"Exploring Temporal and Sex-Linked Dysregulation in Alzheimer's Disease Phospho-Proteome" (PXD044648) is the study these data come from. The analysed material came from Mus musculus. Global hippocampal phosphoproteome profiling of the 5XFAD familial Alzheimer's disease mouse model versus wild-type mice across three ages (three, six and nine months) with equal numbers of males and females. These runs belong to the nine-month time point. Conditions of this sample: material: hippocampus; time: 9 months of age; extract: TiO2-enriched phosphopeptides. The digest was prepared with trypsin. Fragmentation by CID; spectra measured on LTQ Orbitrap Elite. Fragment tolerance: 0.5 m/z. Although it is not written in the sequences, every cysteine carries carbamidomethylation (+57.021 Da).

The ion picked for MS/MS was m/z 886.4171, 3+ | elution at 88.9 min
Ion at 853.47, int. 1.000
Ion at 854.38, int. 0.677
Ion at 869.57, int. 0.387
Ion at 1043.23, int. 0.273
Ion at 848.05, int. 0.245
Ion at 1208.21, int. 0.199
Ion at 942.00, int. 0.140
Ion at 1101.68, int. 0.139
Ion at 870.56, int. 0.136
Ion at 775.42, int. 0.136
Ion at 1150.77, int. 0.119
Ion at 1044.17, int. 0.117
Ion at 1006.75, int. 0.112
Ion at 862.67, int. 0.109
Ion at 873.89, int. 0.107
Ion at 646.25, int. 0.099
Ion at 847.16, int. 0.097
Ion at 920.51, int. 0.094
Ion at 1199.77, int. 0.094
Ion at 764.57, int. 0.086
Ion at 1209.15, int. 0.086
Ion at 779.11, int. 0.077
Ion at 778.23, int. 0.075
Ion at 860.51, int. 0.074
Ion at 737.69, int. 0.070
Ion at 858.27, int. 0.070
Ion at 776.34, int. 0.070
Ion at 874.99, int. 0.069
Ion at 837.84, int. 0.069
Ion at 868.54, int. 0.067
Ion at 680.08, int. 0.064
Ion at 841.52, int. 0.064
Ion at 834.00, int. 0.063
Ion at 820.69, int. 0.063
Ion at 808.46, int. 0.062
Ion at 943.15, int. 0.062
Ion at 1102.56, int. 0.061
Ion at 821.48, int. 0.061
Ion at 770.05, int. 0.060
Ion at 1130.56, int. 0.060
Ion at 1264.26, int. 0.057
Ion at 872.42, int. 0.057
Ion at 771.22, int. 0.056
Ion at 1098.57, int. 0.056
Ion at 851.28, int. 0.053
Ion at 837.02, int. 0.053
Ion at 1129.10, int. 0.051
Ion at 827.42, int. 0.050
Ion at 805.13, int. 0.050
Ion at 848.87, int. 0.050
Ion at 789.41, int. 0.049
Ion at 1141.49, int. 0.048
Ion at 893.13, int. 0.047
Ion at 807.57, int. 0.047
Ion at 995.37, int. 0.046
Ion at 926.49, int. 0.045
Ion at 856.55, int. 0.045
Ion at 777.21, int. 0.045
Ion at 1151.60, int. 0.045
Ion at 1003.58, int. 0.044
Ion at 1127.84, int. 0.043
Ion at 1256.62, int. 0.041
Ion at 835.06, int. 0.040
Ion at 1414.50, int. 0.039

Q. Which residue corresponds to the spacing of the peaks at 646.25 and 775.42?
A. The match is glutamate (E): gap 129.17, residue mass 129.04.

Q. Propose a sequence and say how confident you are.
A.
- IEDSQPHIPLIDDT(ph)DLEEDAALK	99%

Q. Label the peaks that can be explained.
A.
646.25 → y(6)
775.42 → y(7)
1003.58 → y(9)
1414.50 → y(12)
764.57 → y(13)(2+)
869.57 → y(15)(2+)
1043.23 → y(18)(2+)
1208.21 → y(21)(2+)
807.57 → b(7)
920.51 → b(8)
1130.56 → b(10)
680.08 → b(12)(2+)
942.00 → b(16)(2+)
1006.75 → b(17)(2+)
1199.77 → b(21)(2+)
1101.68 → y(20)-H3PO4(2+)
789.41 → b(7)-H2O
779.11 → b(14)-H3PO4(2+)
893.13 → b(16)-H3PO4(2+)
1150.77 → y(20)(2+) or b(21)-H3PO4(2+)
853.47 → parent-H3PO4(3+)
776.34 → y(7) 13C

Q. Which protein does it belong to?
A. Plasma membrane calcium-transporting ATPase 2 (Atp2b2, Q9R0K7), residues 1130 to 1152.

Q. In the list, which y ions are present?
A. y6, y7, y9, y12, y13, y15, y18 and y21.

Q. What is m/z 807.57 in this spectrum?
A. The peak at m/z 807.57 comes from b(7), that is, the first 7 residues (IEDSQPH), charge 1+.

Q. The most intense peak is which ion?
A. It is parent-H3PO4(3+) at m/z 853.47: the whole peptide after loss of phosphoric acid.